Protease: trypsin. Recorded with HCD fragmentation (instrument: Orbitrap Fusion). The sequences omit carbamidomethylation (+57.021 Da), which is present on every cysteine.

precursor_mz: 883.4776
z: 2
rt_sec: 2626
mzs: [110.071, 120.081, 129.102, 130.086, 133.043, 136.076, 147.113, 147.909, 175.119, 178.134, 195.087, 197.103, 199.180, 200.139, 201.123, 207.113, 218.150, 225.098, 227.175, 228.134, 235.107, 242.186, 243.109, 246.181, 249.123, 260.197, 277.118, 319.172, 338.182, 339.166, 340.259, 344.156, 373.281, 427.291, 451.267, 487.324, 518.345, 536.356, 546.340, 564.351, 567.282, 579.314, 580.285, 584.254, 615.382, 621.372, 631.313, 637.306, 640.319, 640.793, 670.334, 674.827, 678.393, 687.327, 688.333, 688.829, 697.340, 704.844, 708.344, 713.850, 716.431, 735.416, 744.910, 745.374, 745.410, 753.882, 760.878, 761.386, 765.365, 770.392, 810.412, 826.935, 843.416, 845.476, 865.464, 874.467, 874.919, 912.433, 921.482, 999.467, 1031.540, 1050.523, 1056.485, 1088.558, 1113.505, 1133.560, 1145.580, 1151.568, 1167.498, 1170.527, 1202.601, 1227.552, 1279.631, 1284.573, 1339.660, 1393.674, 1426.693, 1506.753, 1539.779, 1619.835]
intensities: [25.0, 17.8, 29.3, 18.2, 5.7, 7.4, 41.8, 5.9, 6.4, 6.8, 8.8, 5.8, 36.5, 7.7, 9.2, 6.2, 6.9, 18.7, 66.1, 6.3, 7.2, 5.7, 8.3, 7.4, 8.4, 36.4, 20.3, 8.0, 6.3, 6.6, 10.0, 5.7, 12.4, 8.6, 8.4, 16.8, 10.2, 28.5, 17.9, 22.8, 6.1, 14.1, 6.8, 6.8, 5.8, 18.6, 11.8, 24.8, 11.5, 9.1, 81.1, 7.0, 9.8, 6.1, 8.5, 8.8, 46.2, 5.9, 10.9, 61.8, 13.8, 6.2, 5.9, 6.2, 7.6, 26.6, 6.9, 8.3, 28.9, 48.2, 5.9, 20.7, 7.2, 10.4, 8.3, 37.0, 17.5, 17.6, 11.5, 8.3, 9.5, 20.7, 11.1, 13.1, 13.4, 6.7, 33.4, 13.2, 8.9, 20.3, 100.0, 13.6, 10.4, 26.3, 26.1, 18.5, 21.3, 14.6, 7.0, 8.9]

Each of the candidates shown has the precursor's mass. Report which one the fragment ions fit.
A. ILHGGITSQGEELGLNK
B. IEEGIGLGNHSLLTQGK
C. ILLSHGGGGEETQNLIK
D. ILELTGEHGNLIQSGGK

C fits best.

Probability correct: 99%
Matched peaks: 1202.601 y12 | 670.334 y13++ | 227.175 b2 | 713.850 y14++ | 770.392 y15++ | 697.340 b14++ | 147.113 y1 | 874.467 p-H2O++ | 199.180 a2 | 260.197 y2 | 1145.580 y11 | 129.102 y1-H2O | 536.356 a5 | 753.882 b15++ | 1339.660 y13 | 110.071 Imm-H | 564.351 b5 | 1426.693 y14 | 826.935 y16++ | 1050.523 b11 | 225.098 internal-SH | 621.372 b6 | 1393.674 b14 | 130.086 y1-NH3 | 546.340 b5-H2O | 487.324 y4 | 1506.753 b15 | 716.431 y6 | 1151.568 b12 | 1088.558 y10 | 373.281 y3 | 631.313 b13-H2O++ | 921.482 b10 | 640.319 b13++ | 845.476 y7 | 1279.631 b13 | 340.259 b3 | 678.393 b7 | 1031.540 y9 | 201.123 internal-LS | 1619.835 b16 | 688.829 b14-NH3++ | 195.087 internal-HG | 427.291 b4 | 688.333 b14-H2O++ | 451.267 internal-LLSH | 761.386 y15-H2O++ | 243.109 internal-QN | 200.139 internal-NL-CO | 1539.779 y15 | 1133.560 b12-H2O | 338.182 internal-LSH | 228.134 internal-NL | 745.374 b15-NH3++ | 735.416 b8 | 567.282 b12-H2O++ | 704.844 y14-H2O++ | 197.103 internal-SH-CO | 615.382 y5 | 242.186 y2-H2O | 344.156 internal-TQN